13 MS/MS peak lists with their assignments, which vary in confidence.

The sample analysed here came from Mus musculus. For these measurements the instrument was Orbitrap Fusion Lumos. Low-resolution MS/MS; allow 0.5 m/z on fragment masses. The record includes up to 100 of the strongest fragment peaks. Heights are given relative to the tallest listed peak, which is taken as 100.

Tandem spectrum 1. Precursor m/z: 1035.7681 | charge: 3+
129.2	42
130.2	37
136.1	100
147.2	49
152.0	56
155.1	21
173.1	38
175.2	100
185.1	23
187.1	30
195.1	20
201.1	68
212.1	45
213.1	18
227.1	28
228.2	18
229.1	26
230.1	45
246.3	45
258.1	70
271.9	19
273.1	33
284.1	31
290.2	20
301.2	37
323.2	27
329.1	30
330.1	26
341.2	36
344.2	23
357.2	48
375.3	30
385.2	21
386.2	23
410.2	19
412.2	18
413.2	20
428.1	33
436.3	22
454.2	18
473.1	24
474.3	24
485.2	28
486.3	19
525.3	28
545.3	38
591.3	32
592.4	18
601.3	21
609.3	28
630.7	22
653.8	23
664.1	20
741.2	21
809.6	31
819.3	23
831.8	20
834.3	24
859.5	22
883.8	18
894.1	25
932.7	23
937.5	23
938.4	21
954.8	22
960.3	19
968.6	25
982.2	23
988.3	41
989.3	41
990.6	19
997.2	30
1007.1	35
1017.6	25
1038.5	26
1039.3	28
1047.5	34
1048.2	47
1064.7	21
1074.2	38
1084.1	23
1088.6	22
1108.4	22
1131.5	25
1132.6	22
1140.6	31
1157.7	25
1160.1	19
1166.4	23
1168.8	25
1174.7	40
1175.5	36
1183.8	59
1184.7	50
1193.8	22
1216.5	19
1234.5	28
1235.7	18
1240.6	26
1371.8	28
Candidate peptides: unidentified

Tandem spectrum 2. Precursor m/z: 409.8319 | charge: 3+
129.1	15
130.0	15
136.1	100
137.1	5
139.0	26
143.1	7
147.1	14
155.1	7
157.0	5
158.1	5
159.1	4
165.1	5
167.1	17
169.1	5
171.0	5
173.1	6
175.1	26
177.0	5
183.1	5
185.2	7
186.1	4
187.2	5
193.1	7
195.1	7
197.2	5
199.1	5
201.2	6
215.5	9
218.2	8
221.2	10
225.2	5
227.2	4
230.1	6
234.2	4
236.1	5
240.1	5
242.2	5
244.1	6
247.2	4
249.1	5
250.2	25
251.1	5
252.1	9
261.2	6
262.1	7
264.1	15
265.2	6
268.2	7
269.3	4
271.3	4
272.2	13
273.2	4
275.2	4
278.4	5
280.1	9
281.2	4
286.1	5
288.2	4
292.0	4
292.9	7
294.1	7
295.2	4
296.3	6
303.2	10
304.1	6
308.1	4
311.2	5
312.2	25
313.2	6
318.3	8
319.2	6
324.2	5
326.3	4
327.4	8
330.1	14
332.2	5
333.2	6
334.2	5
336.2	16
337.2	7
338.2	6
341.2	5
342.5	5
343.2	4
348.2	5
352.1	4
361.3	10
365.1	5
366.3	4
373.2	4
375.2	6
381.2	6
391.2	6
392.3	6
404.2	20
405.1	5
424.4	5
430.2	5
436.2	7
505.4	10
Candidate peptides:
* S[Phospho]PPPS[Phospho]PTTQR	0.90
Chemical formula: C45H76N14O22P2
Backbone bonds with an ion: 4 of 9
From protein: Dynamin-3 (Dnm3, Q8BZ98)
Position in protein: 763-772
Fragment ions: 175.1 (y1); 303.2 (y2); 404.2 (y3); 505.4 (y4); 167.1 (b2-H3PO4); 264.1 (b3-H3PO4); 405.1 (y3 13C)

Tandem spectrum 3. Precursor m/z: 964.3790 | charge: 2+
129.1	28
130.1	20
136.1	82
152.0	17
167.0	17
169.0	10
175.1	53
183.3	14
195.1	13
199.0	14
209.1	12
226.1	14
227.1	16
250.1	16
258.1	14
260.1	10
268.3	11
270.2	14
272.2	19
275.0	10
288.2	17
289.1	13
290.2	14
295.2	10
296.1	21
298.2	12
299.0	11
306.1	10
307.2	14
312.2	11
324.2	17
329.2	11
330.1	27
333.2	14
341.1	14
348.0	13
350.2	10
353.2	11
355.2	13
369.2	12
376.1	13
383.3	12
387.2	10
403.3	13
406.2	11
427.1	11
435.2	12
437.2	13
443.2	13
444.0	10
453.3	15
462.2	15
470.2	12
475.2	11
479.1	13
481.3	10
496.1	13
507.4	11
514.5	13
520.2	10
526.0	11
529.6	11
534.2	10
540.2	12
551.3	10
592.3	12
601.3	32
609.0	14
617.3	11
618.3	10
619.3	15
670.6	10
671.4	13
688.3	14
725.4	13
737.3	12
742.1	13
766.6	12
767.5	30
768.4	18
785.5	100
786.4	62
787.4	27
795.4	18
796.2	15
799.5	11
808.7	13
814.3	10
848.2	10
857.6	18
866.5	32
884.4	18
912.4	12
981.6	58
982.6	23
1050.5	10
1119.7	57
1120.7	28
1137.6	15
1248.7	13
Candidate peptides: no confident match

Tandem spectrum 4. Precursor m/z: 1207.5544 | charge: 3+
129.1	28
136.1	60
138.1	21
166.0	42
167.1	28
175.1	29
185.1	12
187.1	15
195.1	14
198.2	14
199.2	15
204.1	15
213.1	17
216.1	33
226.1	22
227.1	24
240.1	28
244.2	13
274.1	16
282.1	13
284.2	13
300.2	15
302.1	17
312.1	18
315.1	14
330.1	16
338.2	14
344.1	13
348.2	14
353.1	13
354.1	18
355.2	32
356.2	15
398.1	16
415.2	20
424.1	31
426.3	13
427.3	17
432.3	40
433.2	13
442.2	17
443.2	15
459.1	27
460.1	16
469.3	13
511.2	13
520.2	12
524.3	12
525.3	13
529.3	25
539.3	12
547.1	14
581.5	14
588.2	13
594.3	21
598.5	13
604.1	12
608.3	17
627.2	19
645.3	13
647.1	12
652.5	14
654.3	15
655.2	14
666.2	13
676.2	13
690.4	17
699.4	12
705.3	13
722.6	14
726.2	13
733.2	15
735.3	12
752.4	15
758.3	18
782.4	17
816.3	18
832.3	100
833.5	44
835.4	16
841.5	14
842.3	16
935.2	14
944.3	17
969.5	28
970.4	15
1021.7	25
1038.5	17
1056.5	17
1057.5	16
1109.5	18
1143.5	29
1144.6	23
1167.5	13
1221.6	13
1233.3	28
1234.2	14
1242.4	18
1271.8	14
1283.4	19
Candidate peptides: none found

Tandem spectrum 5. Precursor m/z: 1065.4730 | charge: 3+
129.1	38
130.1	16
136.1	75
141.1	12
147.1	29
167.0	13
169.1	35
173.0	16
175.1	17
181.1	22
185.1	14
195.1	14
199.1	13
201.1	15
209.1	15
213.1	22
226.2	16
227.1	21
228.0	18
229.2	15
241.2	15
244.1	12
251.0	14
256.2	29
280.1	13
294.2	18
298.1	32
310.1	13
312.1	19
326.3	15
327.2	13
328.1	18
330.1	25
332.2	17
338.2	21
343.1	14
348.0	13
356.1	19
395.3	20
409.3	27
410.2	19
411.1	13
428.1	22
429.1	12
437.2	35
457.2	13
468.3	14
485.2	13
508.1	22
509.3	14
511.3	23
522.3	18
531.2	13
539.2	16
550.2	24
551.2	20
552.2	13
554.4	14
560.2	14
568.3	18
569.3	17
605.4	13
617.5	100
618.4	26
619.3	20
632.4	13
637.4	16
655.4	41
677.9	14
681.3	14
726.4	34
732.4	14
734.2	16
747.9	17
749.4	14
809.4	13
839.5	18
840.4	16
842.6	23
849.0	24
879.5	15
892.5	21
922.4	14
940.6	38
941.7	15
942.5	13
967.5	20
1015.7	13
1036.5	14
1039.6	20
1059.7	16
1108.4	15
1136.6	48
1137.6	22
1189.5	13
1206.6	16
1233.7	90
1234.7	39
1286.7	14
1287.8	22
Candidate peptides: unidentified

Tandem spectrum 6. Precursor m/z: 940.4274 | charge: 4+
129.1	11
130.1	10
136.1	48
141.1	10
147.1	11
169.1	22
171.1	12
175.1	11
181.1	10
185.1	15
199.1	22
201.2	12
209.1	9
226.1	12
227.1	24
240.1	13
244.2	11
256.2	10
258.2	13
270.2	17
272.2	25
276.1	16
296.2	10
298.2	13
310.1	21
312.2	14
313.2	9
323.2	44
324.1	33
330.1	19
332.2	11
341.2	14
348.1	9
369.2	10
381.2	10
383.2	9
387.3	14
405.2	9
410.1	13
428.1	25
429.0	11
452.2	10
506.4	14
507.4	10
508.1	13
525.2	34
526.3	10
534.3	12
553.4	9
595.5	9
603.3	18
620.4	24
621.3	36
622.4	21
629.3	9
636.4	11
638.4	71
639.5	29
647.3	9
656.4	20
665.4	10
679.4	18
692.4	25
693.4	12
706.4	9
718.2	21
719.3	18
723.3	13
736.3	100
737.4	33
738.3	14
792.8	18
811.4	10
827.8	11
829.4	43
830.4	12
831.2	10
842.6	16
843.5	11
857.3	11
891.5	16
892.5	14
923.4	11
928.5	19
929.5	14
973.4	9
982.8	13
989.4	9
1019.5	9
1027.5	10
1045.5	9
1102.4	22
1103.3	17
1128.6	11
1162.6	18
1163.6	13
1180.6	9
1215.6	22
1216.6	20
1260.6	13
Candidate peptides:
* RS[Phospho]PLSDPPSQDPTPAAT[Phospho]PEAPSAISTVVHATDEEK	0.50
* RS[Phospho]PLSDPPSQDPT[Phospho]PAATPEAPSAISTVVHATDEEK	0.25
* RSPLS[Phospho]DPPSQDPTPAAT[Phospho]PEAPSAISTVVHATDEEK	0.05
From protein: Transforming acidic coiled-coil-containing protein 2 (Tacc2, Q9JJG0)
Position in protein: 641-675
Fragment ions (top candidate): 147.1 (y1); 276.1 (y2); 405.2 (y3); 692.4 (y6); 829.4 (y7); 928.5 (y8); 1027.5 (y9); 1128.6 (y10); 1215.6 (y11); 534.3 (b4); 736.3 (b6); 1260.6 (b11); 1180.6 (b22++); 258.2 (y2-H2O); 387.3 (y3-H2O); 811.4 (y7-H2O); 226.1 (b2-H3PO4); 323.2 (b3-H3PO4); 638.4 (b6-H3PO4); 296.2 (a2); 603.3 (b5-H2O or y5-H2O); 621.3 (y5 or b5); 639.5 (b6-H3PO4 13C); 693.4 (y6 13C); 737.4 (b6 13C); 830.4 (y7 13C); 929.5 (y8 13C); 1216.6 (y11 13C)

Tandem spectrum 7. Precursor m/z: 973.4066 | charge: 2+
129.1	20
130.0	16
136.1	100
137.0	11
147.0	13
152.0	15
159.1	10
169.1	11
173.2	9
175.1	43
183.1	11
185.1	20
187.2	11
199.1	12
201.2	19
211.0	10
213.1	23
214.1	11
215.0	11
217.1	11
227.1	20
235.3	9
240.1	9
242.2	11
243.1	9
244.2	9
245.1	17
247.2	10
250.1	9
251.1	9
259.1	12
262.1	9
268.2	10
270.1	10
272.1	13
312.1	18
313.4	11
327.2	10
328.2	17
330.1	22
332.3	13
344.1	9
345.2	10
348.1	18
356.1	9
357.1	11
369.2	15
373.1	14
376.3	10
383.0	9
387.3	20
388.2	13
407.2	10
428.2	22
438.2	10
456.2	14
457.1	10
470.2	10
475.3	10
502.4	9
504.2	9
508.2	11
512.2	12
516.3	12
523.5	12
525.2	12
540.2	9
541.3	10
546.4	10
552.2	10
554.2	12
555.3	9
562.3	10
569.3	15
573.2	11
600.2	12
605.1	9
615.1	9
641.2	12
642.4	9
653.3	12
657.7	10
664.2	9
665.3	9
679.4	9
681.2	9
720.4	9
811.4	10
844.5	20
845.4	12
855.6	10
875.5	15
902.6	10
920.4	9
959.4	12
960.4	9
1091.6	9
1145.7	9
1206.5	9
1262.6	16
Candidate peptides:
* IVDEQGDMDFQIS[Phospho]PDR via the M+1 peak	0.99
Chemical formula: C78H122N21O33PS
Backbone bonds with an ion: 5 of 15
From protein: Ankyrin-2 (Ank2, Q8C8R3)
Position in protein: 2078-2093
Fragment ions: 175.1 (y1); 387.3 (y3); 554.2 (y4); 213.1 (b2); 328.2 (b3); 272.1 (y2-H2O); 369.2 (y3-H2O); 456.2 (y4-H3PO4); 569.3 (y5-H3PO4); 844.5 (y7-H3PO4); 959.4 (y8-H3PO4); 1262.6 (y11-H3PO4); 185.1 (a2); 845.4 (y7-H3PO4 13C); 960.4 (y8-H3PO4 13C)

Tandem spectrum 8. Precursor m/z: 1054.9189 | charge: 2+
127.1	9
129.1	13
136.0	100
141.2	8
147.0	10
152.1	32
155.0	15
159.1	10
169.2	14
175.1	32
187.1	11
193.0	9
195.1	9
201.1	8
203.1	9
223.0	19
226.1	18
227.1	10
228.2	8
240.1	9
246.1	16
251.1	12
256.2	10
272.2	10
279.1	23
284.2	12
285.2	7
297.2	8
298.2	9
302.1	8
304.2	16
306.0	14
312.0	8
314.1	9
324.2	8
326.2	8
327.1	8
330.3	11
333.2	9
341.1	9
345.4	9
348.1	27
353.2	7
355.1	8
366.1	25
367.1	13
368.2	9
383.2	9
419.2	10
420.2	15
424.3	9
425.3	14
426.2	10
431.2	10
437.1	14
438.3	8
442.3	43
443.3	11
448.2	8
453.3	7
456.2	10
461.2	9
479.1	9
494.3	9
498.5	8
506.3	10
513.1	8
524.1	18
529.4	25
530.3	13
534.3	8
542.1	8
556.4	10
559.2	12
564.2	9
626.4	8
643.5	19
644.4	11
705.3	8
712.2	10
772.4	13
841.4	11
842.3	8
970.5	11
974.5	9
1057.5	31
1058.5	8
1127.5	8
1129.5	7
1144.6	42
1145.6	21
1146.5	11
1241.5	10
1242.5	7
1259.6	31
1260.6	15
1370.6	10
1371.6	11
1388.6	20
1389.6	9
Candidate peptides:
* ASYDSVEDSSES[Phospho]ENSPVAR	0.85
* ASYDSVEDSS[Phospho]ESENSPVAR	0.10
Chemical formula: C81H126N23O41P
Backbone bonds with an ion: 10 of 18
From protein: Protein piccolo (Pclo, Q9QYX7)
Position in protein: 1443-1461
Fragment ions (top candidate): 175.1 (y1); 246.1 (y2); 345.4 (y3); 442.3 (y4); 529.4 (y5); 643.5 (y6); 772.4 (y7); 159.1 (b2); 437.1 (b4); 524.1 (b5); 327.1 (y3-H2O); 424.3 (y4-H2O); 425.3 (y4-NH3); 626.4 (y6-NH3); 841.4 (y8-H3PO4); 970.5 (y9-H3PO4); 1057.5 (y10-H3PO4); 1144.6 (y11-H3PO4); 1259.6 (y12-H3PO4); 1388.6 (y13-H3PO4); 141.2 (b2-H2O); 304.2 (b3-H2O); 419.2 (b4-H2O); 506.3 (b5-H2O); 136.0 (immonium Y); 443.3 (y4 13C); 842.3 (y8-H3PO4 13C); 1058.5 (y10-H3PO4 13C); 1145.6 (y11-H3PO4 13C); 1260.6 (y12-H3PO4 13C); 1389.6 (y13-H3PO4 13C)

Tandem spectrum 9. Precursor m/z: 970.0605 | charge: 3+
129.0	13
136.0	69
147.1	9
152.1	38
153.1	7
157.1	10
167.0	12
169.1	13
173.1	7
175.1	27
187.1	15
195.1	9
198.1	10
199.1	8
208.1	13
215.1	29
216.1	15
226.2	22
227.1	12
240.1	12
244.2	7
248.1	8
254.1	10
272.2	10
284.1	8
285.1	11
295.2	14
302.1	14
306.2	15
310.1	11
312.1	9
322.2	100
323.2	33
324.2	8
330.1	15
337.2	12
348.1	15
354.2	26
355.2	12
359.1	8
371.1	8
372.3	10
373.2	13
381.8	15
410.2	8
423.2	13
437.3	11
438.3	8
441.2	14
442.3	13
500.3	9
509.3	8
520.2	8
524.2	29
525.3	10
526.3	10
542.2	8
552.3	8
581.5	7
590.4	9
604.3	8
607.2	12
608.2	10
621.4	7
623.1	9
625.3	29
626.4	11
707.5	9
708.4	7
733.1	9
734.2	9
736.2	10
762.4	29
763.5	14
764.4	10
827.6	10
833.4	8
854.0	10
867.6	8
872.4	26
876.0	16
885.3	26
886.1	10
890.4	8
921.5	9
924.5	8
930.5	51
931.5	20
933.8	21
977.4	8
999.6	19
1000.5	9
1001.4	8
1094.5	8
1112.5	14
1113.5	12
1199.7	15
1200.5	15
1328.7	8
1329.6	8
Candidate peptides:
* VDSSTNSS[Phospho]PSPQQSESLS[Phospho]PAHTSDFR	0.45
* VDSSTNS[Phospho]SPSPQQSESLS[Phospho]PAHTSDFR	0.30
* VDSSTNSSPS[Phospho]PQQSESLS[Phospho]PAHTSDFR	0.15
From protein: B-cell CLL/lymphoma 7 protein family member B (Bcl7b, Q921K9)
Position in protein: 105-130
Fragment ions (top candidate): 175.1 (y1); 322.2 (y2); 437.3 (y3); 524.2 (y4); 625.3 (y5); 762.4 (y6); 381.8 (y6++); 833.4 (y7); 930.5 (y8); 215.1 (b2); 302.1 (b3); 604.3 (b6); 999.6 (y9-H3PO4); 1112.5 (y10-H3PO4); 1199.7 (y11-H3PO4); 1328.7 (y12-H3PO4); 284.1 (b3-H2O); 187.1 (a2); 525.3 (y4 13C); 626.4 (y5 13C); 763.5 (y6 13C); 931.5 (y8 13C); 1000.5 (y9-H3PO4 13C); 1113.5 (y10-H3PO4 13C); 1329.6 (y12-H3PO4 13C)

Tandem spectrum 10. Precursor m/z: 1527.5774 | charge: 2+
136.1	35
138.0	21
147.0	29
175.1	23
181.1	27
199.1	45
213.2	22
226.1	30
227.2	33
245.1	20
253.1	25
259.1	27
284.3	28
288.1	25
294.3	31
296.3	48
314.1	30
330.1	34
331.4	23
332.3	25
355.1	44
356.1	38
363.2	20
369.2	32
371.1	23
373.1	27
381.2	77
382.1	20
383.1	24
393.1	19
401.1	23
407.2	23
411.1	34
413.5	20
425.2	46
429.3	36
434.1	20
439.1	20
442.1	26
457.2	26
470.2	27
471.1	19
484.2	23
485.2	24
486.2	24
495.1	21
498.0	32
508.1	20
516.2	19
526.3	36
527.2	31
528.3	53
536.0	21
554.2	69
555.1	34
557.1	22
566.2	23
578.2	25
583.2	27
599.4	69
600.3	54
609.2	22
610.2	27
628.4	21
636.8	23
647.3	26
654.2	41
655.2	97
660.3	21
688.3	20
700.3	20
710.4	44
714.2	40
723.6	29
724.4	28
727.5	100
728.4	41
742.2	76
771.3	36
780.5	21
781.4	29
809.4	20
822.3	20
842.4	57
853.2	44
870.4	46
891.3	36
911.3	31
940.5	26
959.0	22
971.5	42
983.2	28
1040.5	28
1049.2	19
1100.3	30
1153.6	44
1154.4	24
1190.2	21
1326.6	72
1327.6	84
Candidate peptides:
* QDEDS[Phospho]DSEMGPPTEEPEEEDGAAFSFK via the M+1 peak	0.55
* QDEDSDS[Phospho]EMGPPTEEPEEEDGAAFSFK via the M+1 peak	0.25
* QDEDSDSEMGPPT[Phospho]EEPEEEDGAAFSFK via the M+1 peak	0.20
From protein: Matrix-remodeling-associated protein 7 (Mxra7, Q9CZH7)
Position in protein: 90-116
Fragment ions (top candidate): 147.0 (y1); 294.3 (y2); 381.2 (y3); 528.3 (y4); 599.4 (y5); 727.5 (y7); 842.4 (y8); 971.5 (y9); 1326.6 (y12); 940.5 (y17++); 373.1 (b3); 655.2 (b5); 363.2 (y3-H2O); 226.1 (b2-H2O); 355.1 (b3-H2O); 470.2 (b4-H2O); 557.1 (b5-H3PO4); 1100.3 (b9-NH3); 742.2 (a6); 382.1 (y3 13C); 728.4 (y7 13C)

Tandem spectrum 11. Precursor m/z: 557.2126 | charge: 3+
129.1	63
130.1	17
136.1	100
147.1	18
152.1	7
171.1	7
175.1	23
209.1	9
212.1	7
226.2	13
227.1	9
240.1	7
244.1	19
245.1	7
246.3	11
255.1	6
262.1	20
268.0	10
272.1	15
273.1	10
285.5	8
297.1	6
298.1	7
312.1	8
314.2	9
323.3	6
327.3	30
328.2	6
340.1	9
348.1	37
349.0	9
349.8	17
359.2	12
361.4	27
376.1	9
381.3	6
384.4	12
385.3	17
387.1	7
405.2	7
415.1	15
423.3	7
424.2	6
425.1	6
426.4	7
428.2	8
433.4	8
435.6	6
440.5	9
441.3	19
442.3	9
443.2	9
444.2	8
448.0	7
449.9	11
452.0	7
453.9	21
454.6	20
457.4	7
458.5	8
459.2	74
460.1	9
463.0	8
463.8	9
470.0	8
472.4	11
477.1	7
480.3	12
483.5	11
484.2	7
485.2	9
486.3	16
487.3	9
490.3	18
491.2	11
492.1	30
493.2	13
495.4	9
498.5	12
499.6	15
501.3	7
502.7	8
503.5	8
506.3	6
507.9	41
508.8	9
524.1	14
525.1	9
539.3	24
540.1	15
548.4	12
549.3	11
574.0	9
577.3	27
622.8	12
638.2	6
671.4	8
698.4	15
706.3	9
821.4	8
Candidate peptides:
* DKKES[Phospho]T[Phospho]DESEVDK	0.98
Chemical formula: C60H102N16O35P2
Backbone bonds with an ion: 8 of 12
From protein: Leucine-rich repeat-containing protein 7 (Lrrc7, Q80TE7)
Position in protein: 662-674
Fragment ions: 147.1 (y1); 262.1 (y2); 361.4 (y3); 490.3 (y4); 577.3 (y5); 706.3 (y6); 821.4 (y7); 501.3 (b4); 425.1 (b6++); 129.1 (y1-H2O); 226.2 (b2-H2O); 498.5 (b8-H3PO4++); 244.1 (b2 or y2-H2O)

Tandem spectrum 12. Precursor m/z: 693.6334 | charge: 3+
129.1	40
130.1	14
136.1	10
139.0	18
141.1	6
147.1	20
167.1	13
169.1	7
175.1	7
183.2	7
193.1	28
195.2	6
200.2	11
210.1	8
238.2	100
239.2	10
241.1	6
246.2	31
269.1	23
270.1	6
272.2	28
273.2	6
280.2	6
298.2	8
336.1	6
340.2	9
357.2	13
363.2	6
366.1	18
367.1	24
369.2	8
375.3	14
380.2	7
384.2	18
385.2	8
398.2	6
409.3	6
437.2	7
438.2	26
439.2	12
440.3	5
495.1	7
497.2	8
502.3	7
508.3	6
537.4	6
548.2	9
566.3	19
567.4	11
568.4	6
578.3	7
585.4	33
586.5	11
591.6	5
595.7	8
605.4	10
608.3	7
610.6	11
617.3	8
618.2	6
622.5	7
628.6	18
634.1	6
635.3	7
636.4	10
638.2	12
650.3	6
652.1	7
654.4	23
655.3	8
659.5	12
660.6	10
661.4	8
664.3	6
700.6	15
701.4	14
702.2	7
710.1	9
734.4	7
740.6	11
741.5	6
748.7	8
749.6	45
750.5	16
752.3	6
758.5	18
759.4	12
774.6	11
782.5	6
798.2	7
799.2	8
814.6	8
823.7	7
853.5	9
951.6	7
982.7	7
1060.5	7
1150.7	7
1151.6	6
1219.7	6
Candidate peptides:
* S[Phospho]PAEAKS[Phospho]PAEAKS[Phospho]PIEVK	0.99
Chemical formula: C80H138N21O37P3
Backbone bonds with an ion: 8 of 17
From protein: Neurofilament heavy polypeptide (Nefh, P19246)
Position in protein: 751-768
Fragment ions: 147.1 (y1); 246.2 (y2); 375.3 (y3); 585.4 (y5); 752.3 (y6); 951.6 (y8); 638.2 (y17+++); 336.1 (b3); 129.1 (y1-H2O); 357.2 (y3-H2O); 654.4 (y6-H3PO4); 734.4 (y6-H2O); 782.5 (y7-H3PO4); 982.7 (y9-H3PO4); 1150.7 (y11-H3PO4); 659.5 (y12-H3PO4++); 823.7 (y15-H3PO4++); 167.1 (b2-H3PO4); 238.2 (b3-H3PO4); 438.2 (b5-H3PO4); 566.3 (b6-H3PO4); 367.1 (b4-H3PO4 or b7-H3PO4++); 586.5 (y5 13C); 655.3 (y6-H3PO4 13C)

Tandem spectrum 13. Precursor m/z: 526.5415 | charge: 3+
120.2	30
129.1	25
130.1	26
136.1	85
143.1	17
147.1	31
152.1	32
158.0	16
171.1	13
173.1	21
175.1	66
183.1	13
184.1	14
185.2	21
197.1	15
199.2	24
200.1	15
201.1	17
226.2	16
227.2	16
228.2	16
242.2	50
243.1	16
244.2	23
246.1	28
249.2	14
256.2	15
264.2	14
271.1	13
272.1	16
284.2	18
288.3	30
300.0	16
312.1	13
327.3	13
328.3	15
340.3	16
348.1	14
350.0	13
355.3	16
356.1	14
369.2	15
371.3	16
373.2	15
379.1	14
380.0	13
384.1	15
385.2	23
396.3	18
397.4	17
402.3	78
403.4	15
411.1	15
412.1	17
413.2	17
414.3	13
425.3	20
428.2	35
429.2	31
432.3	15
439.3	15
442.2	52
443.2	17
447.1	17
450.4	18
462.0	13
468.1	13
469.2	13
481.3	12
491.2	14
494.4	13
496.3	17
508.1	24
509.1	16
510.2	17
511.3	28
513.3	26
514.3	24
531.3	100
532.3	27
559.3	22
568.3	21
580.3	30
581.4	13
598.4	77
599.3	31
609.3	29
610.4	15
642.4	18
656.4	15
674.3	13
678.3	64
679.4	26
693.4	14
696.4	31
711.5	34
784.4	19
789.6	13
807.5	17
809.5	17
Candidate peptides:
* GS[Phospho]GTASDDEFENLR	0.50
* GSGT[Phospho]ASDDEFENLR	0.25
* GSGTAS[Phospho]DDEFENLR	0.20
From protein: E3 ubiquitin-protein ligase HUWE1 (Huwe1, Q7TMY8)
Position in protein: 1902-1915
Fragment ions (top candidate): 175.1 (y1); 288.3 (y2); 402.3 (y3); 531.3 (y4); 678.3 (y5); 598.4 (y10++); 385.2 (y3-NH3); 184.1 (b3-H3PO4); 120.2 (immonium F); 403.4 (y3 13C); 532.3 (y4 13C); 679.4 (y5 13C)